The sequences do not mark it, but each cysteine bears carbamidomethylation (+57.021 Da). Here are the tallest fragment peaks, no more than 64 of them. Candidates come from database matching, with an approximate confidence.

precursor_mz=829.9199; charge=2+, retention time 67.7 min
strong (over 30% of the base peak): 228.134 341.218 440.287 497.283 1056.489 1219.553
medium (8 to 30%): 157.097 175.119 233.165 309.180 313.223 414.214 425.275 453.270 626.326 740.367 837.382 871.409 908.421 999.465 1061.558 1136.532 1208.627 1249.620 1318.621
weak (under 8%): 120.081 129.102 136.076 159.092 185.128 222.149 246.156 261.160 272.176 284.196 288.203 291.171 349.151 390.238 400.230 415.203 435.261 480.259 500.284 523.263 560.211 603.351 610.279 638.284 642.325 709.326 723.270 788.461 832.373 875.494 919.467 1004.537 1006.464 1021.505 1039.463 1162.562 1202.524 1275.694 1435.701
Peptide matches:
- (carb)-IALVYGQMNEPPGAR [highly likely]
Molecular formula: C72H115N21O22S | Monoisotopic mass: 1657.8246 Da | Precursor error: +0.4 ppm | Matched intensity: 69% | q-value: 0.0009 | Protein match: ATP synthase subunit beta (atpD, P26527) | Location: 222-236 | Protein's organism: Synechocystis sp. | Residues the ladder does not order: P12-G13
Peak identities:
129.10 → a1
136.08 → immonium Y
157.10 → b1
175.12 → y1
185.13 → AL internal
228.13 → b2
246.16 → y2
284.20 → ALV internal
313.22 → a3
341.22 → b3
349.15 → YGQ internal
400.23 → y4
440.29 → b4
480.26 → y5-NH3
497.28 → y5
603.35 → b5
610.28 → y11²⁺
626.33 → y6
740.37 → y7
871.41 → y8
919.47 → b8
999.47 → y9
1039.46 → y10-NH3
1056.49 → y10
1162.56 → b10
1202.52 → y11-NH3
1219.55 → y11
1318.62 → y12

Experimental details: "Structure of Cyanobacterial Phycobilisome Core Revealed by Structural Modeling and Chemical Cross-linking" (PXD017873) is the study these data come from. Organism of origin: Synechocystis sp. PCC 6803 substr. GT-S. The sample: treatment: BS3 chemical cross-linking. The enzyme used for digestion was trypsin. Acquired on Q Exactive HF.